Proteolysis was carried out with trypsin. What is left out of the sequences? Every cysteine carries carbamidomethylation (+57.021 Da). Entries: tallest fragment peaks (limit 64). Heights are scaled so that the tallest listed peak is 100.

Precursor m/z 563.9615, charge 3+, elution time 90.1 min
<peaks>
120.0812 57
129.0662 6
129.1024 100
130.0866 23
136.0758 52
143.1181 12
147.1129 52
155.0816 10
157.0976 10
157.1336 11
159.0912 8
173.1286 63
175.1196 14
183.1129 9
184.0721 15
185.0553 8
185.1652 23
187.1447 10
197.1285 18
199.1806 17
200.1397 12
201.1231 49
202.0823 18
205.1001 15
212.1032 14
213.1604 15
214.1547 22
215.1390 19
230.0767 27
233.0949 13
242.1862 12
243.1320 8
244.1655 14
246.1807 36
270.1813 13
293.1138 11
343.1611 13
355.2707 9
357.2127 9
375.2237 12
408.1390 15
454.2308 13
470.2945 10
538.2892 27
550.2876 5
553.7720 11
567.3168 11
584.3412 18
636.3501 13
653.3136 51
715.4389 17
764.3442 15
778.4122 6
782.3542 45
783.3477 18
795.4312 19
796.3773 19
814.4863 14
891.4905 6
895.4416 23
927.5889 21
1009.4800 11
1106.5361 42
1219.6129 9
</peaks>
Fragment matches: 147.1129 [y1 +K], 246.1807 [y2 +V], 375.2237 [y3 +E], 538.2892 [y4 +Y], 653.3136 [y5 +D], 782.3542 [y6 +E], 895.4416 [y7 +L], 1009.4800 [y8 +N], 1106.5361 [y9 +P], 553.7720 [y9++], 1219.6129 [y10 +L], 230.0767 [b2 +ND], 343.1611 [b3 +L], 584.3412 [b5 +KL], 795.4312 [b7 +PN], 129.1024 [y1-H2O], 130.0866 [y1-NH3], 357.2127 [y3-H2O], 764.3442 [y6-H2O], 454.2308 [b4-NH3], 567.3168 [b5-NH3], 778.4122 [b7-NH3], 891.4905 [b8-NH3], 202.0823 [a2], 212.1032 [int(PN)], 215.1390 [int(LE-CO)], 242.1862 [int(LK)], 243.1320 [int(LE)], 293.1138 [int(YE)], 355.2707 [int(LKL)], 408.1390 [int(EDY)], 470.2945 [int(DLKL)], 136.0758 [immonium Y]
Call: NDLKLPNLEDYEVK - 99%
PTMs: none; Share of listed intensity explained: 58%; Bond coverage: 12 of 13; Order not shown by the fragments: N1-D2